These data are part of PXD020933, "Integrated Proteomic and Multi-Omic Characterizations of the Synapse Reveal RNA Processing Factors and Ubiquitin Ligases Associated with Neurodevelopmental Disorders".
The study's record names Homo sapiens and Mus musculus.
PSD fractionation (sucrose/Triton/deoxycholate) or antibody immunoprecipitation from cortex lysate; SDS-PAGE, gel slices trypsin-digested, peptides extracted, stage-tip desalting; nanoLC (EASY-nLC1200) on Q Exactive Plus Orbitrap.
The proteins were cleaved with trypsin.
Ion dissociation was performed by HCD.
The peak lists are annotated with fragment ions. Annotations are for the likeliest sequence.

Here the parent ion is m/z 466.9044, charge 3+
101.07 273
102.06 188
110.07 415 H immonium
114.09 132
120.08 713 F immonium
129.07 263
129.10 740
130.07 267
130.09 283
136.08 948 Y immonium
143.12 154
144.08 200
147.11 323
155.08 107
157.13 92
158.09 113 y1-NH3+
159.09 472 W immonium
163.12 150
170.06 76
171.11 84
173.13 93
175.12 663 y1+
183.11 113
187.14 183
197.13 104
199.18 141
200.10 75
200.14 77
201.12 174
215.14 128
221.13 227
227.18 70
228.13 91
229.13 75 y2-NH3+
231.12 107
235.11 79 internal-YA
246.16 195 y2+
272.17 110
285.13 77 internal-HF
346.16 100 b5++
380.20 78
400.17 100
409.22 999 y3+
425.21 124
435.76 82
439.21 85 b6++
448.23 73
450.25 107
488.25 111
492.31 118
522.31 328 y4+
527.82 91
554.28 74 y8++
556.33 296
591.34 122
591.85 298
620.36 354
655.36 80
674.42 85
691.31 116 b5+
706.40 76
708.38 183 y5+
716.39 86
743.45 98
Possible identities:
- YKHFDWLYAR	99%
Modified residues: none
Explained intensity: 43%
Cleavages seen: 6 of 9
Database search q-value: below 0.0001
Neutral mass: 1397.691 Da
Order not fixed by the main ion series: Y1-K2, H3-D5